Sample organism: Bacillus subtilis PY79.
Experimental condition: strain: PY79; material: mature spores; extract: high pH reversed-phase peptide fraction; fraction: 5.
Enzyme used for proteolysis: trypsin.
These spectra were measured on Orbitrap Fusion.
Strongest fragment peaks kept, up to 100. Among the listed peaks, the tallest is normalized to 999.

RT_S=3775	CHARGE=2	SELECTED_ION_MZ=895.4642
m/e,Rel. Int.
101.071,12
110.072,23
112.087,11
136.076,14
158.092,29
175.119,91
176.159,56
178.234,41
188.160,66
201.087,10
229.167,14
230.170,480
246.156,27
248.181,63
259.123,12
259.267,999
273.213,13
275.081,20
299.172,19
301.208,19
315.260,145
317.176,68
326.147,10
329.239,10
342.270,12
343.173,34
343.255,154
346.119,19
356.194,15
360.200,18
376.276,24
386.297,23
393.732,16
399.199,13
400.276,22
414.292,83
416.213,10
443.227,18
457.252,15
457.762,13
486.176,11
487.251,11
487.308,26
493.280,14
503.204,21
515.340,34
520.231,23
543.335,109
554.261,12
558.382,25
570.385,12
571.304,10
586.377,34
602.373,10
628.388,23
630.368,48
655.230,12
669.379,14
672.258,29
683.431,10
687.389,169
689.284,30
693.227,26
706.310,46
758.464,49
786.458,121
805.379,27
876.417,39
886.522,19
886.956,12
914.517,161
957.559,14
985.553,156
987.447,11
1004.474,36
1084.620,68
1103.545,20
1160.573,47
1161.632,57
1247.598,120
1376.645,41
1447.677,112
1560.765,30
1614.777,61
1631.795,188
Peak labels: 175.12 (y1), 246.16 (y2), 360.20 (y3), 520.23 (y4), 706.31 (y5), 805.38 (y6), 876.42 (y7), 1004.47 (y8), 1103.55 (y9), 1160.57 (y10), 1247.60 (y11), 1376.65 (y12), 1447.68 (y13), 343.26 (b1), 414.29 (b2), 543.34 (b3), 630.37 (b4), 687.39 (b5), 786.46 (b6), 914.52 (b7), 985.55 (b8), 1084.62 (b9), 158.09 (y1-NH3), 343.17 (y3-NH3), 503.20 (y4-NH3), 689.28 (y5-NH3), 987.45 (y8-NH3), 669.38 (b5-H2O), 315.26 (a1), 386.30 (a2), 515.34 (a3), 602.37 (a4), 758.46 (a6), 886.52 (a7), 957.56 (a8), 886.96 (prec-NH3 2+), 201.09 (AE internal), 275.08 (C(cam)N internal), 299.17 (VQA internal), 346.12 (C(cam)NA internal), 356.19 (GVQA internal), 101.07 (immonium Q), 112.09 (immonium R-NH3), 230.17 (intact tag)
Possible identities: {"(tmt)-LAESGVQAVWC(cam)NAR": "high, 99%"}
Modifications: a TMT 6/10/11-plex tag on the N-terminus and carbamidomethylation on C11
Theoretical neutral mass: 1788.9144 Da
Matched intensity: 56%
Protein match: Uncharacterized N-acetyltransferase YitI (yitI, O06744)
Protein's organism: Bacillus subtilis
Measured neutral mass: 1788.914 Da
Residues the ladder does not order: none